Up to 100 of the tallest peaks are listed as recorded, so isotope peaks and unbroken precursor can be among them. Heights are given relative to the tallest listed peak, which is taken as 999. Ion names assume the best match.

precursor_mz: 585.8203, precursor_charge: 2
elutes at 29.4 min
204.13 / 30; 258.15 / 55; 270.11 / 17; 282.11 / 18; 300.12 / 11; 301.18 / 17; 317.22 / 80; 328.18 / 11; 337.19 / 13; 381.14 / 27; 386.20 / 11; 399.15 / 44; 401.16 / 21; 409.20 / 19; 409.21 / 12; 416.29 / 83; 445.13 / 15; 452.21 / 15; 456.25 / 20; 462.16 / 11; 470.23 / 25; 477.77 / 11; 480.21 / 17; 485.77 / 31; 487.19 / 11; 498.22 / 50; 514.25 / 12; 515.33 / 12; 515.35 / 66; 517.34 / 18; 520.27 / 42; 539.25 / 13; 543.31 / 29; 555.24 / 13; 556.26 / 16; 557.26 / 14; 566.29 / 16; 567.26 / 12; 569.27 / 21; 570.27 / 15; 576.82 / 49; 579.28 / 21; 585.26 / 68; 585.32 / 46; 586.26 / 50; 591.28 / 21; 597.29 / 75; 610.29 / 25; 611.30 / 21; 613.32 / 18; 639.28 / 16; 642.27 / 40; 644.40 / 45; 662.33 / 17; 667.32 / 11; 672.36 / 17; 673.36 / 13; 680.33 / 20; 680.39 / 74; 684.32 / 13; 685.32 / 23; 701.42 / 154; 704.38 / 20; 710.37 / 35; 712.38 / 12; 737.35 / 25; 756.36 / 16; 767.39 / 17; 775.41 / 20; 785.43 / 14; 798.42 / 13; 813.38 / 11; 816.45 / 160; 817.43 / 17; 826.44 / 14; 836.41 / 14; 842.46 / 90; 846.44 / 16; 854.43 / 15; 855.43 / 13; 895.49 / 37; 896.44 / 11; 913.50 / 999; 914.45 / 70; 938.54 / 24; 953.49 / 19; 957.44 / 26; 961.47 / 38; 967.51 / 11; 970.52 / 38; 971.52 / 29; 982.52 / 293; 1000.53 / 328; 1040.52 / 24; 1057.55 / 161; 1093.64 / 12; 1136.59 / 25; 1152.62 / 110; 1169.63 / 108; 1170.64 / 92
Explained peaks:
y2 +GK: 204.13
y3 +L: 317.22
y4 +V: 416.29
y5 +V: 515.35
y6 +E: 644.40
y7 +G: 701.42
y8 +D: 816.45
y9 +P: 913.50
y10 +S: 1000.53
y11 +G: 1057.55
b3 +LGS: 258.15
b5 +PD: 470.23
b9: 854.43
b10 +L: 967.51
y9-H2O: 895.49
y10-H2O: 982.52
y11-NH3: 1040.52
y11-H2O++: 520.27
b4-H2O: 337.19
b5-H2O: 452.21
b8-H2O: 737.35
b9-H2O: 836.41
precursor-H2O++: 576.82
precursor: 1170.64
int. PDG: 270.11
int. SPD-H2O: 282.11
int. SPD: 300.12
int. PDGE: 399.15
int. DGEV: 401.16
int. PDGEV: 498.22
int. PDGEVV: 597.29
b9 iso1: 855.43
Best candidate: LGSPDGEVVLGK
Confidence: firm
Modifications: none
Formula: C51H87N13O18
Theoretical neutral mass: 1169.6292 Da
Precursor error: -2.7 ppm
Cleavages seen: 10 of 11
From protein: Lipoprotein (CCNA_01373, A0A0H3C750)
Location: 76-87

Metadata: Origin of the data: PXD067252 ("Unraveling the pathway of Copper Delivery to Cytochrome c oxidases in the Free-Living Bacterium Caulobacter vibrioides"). The sample under study is from Caulobacter vibrioides NA1000. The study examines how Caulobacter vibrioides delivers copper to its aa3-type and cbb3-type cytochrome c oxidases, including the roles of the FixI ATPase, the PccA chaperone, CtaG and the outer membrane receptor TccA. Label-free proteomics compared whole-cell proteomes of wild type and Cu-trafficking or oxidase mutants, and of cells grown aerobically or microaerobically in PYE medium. Sample conditions: strain: NA1000; material: whole cells. Proteins were digested with trypsin. The instrument in this experiment was timsTOF Pro.